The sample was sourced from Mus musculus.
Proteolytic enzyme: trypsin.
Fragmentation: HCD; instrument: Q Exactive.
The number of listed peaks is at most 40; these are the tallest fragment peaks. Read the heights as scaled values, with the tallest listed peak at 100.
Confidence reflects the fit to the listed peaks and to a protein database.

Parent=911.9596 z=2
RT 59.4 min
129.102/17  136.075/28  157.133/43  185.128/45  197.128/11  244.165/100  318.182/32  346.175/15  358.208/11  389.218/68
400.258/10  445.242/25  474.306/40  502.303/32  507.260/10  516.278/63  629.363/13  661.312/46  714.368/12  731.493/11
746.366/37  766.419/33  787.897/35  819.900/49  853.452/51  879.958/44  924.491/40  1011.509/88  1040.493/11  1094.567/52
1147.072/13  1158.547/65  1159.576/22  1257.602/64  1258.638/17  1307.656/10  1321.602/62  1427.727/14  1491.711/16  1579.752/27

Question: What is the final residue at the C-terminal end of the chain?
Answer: K, that is, lysine.

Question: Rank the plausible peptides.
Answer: ALFGLYM[Oxidation]SASHIASNPK (confidence 0.99)

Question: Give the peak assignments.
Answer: 129.102 is y1-H2O, 136.075 is imm(Y), 157.133 is a2, 185.128 is b2, 244.165 is y2, 318.182 is int. LFG, 358.208 is y3, 389.218 is b4, 445.242 is y4, 474.306 is a5, 502.303 is b5, 516.278 is y5, 629.363 is y6, 661.312 is y12 2+, 714.368 is y14-CH4SO 2+, 746.366 is y14 2+, 766.419 is y7, 787.897 is y15-CH4SO 2+, 819.900 is y15 2+, 853.452 is y8, 879.958 is parent-CH4SO 2+, 924.491 is y9, 1011.509 is y10, 1158.547 is y11, 1307.656 is b12, 1427.727 is y14-CH4SO, 1491.711 is y14, 1579.752 is b15